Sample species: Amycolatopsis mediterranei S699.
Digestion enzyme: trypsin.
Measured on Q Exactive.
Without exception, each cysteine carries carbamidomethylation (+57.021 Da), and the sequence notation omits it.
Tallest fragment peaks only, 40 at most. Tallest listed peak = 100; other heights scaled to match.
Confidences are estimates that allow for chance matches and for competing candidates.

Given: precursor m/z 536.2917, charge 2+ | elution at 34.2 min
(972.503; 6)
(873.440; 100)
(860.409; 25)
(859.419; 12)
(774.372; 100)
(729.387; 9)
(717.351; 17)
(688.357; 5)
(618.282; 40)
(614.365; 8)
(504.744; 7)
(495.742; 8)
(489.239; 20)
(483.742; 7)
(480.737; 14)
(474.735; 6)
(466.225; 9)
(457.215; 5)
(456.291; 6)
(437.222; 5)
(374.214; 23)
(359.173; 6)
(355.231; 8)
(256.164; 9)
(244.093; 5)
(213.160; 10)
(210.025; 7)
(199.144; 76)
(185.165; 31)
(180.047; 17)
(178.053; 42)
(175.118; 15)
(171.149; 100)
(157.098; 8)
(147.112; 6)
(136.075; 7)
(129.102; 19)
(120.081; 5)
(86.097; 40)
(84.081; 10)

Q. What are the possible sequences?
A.
* VVVGVEDQAR | 99%

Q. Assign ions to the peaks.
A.
175.118  y1 +R
374.214  y3 +QA
489.239  y4 +D
618.282  y5 +E
717.351  y6 +V
774.372  y7 +G
873.440  y8 +V
437.222  y8 2+
972.503  y9 +V
199.144  b2 +VV
355.231  b4 +VG
171.149  a2
129.102  int(VG-CO)
157.098  int(VG)
244.093  int(DQ)
256.164  int(VVG)

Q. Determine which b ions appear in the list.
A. b2 and b4.